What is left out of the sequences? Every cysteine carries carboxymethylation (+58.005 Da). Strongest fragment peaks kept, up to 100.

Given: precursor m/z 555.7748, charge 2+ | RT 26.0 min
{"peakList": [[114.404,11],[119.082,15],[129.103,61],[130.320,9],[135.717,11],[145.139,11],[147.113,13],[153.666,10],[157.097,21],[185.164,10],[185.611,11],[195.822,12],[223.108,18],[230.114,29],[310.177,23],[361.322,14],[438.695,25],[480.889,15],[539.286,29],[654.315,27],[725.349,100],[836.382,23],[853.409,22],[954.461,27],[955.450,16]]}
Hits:
* GVTQADAGTYK (prob. 99%)
PTMs: none
Molecular formula: C47H75N13O18
Monoisotopic mass: 1109.5353 Da
Mass error: -0.2 ppm
Share of listed intensity explained: 67%
Backbone bonds with an ion: 7 of 10
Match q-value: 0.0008
Organism: Mytilus edulis
Observed mass: 1109.535 Da
Matched peaks: 129.103 (a2), 147.113 (y1), 157.097 (b2), 230.114 (internal-TQ), 310.177 (y2), 539.286 (y5), 654.315 (y6), 725.349 (y7), 836.382 (y8-NH3), 853.409 (y8), 954.461 (y9)

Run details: Sample organism: Mytilus edulis. The digestion used trypsin. What were the spectra measured on? Orbitrap Fusion.